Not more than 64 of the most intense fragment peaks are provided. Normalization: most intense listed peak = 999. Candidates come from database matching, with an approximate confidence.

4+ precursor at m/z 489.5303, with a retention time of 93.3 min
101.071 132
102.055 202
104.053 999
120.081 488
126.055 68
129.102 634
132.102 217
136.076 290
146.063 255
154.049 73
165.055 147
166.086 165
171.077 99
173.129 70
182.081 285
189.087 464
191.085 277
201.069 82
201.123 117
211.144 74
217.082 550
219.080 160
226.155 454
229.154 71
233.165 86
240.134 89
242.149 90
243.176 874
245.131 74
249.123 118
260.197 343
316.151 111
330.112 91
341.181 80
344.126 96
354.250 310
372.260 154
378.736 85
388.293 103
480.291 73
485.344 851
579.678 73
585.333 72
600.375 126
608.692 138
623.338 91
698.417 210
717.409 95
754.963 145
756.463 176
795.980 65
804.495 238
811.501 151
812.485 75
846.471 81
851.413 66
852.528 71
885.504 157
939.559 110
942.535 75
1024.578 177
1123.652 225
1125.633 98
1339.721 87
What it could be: {"MSEVIRILQEGVDPKKL": "99%"}
PTMs: none; Explained intensity: 62%; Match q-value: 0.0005; Measured neutral mass: 1954.092 Da; Order not shown by the fragments: R6-L8, G11-V12
Assignments:
101.071 132 imm(Q)
102.055 202 imm(E)
104.053 999 imm(M)
120.081 488 ?
126.055 68 ?
129.102 634 ?
132.102 217 y1
136.076 290 ?
146.063 255 ?
154.049 73 ?
165.055 147 ?
166.086 165 ?
171.077 99 ?
173.129 70 ?
182.081 285 ?
189.087 464 int(SE-CO)
191.085 277 a2
201.069 82 b2-H2O
201.123 117 ?
211.144 74 ?
217.082 550 int(SE)
219.080 160 b2
226.155 454 int(PK)
229.154 71 ?
233.165 86 ?
240.134 89 ?
242.149 90 int(LQ)
243.176 874 y4++
245.131 74 ?
249.123 118 ?
260.197 343 y2
316.151 111 int(SEV)
330.112 91 b3-H2O
341.181 80 int(DPK)
344.126 96 ?
354.250 310 int(PKK)
372.260 154 ?
378.736 85 y7++
388.293 103 y3
480.291 73 ?
485.344 851 y4
579.678 73 y15+++
585.333 72 ?
600.375 126 y5
608.692 138 y16+++
623.338 91 ?
698.417 210 y12++
717.409 95 ?
754.963 145 y13++
756.463 176 y7
795.980 65 y14-NH3++
804.495 238 y14++
811.501 151 ?
812.485 75 ?
846.471 81 ?
851.413 66 ?
852.528 71 ?
885.504 157 y8
939.559 110 ?
942.535 75 b8
1024.578 177 ?
1123.652 225 ?
1125.633 98 ?
1339.721 87 ?

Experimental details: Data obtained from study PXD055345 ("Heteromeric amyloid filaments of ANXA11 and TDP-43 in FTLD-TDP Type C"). organism=Homo sapiens. Peptides were produced with chymotrypsin as the protease. Acquisition details: instrument Q Exactive Plus, fragmentation HCD.